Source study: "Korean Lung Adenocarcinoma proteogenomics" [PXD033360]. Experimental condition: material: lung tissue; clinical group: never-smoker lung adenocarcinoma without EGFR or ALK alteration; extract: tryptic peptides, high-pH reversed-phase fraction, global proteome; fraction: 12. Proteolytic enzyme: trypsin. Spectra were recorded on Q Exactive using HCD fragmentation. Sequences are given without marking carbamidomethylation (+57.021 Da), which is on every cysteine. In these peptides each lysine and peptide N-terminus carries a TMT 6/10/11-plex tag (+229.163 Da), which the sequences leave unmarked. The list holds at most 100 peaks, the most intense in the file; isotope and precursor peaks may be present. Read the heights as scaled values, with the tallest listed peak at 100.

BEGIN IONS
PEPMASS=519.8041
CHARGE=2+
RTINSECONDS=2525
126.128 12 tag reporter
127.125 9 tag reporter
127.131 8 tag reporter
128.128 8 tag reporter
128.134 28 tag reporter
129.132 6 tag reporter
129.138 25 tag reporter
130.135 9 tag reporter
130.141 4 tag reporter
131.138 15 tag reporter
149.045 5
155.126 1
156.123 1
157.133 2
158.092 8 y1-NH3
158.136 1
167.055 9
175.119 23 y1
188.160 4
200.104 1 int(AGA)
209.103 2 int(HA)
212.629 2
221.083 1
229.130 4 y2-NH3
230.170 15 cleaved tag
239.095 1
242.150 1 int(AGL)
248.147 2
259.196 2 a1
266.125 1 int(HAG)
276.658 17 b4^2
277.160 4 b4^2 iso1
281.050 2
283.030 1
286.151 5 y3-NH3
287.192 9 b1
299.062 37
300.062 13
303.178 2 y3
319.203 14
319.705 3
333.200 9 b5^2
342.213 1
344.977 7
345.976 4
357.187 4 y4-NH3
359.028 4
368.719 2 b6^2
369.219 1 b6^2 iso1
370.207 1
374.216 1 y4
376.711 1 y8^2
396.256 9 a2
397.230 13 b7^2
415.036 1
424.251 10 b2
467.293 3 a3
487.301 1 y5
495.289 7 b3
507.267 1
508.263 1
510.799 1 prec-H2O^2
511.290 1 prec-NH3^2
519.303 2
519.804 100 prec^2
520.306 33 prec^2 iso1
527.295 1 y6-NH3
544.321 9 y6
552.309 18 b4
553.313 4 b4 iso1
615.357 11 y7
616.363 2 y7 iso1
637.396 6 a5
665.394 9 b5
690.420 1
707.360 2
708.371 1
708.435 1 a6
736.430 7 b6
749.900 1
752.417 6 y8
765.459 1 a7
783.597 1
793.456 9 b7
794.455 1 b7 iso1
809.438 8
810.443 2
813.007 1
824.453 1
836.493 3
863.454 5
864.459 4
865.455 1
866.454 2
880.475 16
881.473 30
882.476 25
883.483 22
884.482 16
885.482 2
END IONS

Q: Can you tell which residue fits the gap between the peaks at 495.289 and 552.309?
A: A difference of 57.020 is observed; it matches glycine (G), residue mass 57.021.

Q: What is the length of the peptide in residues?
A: The peptide has 9 residues.

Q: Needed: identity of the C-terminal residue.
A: Arginine, written R.

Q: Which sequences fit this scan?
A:
1. GHAGLAGAR, 0.99

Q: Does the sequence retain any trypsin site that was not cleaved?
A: Missed cleavages: none.

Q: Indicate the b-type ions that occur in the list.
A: b1, b2, b3, b4, b5, b6 and b7.

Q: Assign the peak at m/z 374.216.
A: The peak at m/z 374.216 is the ion y4, which here means the last 4 residues (AGAR), charge 1+.